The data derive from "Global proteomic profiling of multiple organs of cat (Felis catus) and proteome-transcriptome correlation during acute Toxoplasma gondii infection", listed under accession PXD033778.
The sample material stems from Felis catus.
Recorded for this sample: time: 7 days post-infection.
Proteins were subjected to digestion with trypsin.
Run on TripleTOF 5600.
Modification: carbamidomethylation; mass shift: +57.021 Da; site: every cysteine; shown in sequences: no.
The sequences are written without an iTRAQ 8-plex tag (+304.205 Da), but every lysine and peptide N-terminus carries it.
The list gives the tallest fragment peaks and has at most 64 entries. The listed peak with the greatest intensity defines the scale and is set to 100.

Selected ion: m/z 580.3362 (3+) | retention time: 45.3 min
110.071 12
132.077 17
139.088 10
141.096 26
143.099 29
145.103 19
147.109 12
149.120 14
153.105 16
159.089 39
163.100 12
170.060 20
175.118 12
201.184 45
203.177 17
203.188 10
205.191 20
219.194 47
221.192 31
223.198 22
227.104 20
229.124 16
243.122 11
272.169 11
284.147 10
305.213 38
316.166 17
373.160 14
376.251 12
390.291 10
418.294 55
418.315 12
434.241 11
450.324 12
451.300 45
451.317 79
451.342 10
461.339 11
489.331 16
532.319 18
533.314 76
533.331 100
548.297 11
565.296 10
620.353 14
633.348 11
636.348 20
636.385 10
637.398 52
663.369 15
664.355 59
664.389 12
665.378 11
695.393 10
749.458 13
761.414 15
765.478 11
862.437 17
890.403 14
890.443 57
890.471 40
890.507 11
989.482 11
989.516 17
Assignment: LDMPEVLWK - near certain
PTMs: only the fixed ones | Molecular formula: C67[13C]14H131N17[15N]2O20S | Monoisotopic mass: 1737.9949 Da | Mass error: -4.7 ppm | Matched intensity: 31% | Backbone bonds with an ion: 8 of 8 | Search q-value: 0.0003 | From protein: Pre-mRNA-splicing factor Syf1/CRNKL1-like C-terminal HAT-repeats domain-containing protein (CRNKL1, A0ABI7VXG2) | Taxon: Felis catus | Observed mass: 1737.987 Da | Order not fixed by the main ion series: none
Peak identities: b2 = 533.331, y1 = 451.317, b3 = 664.355, b1 = 418.294, y2 = 637.398, b5 = 890.471, whole tag = 305.213, b6 = 989.516, b4 = 761.414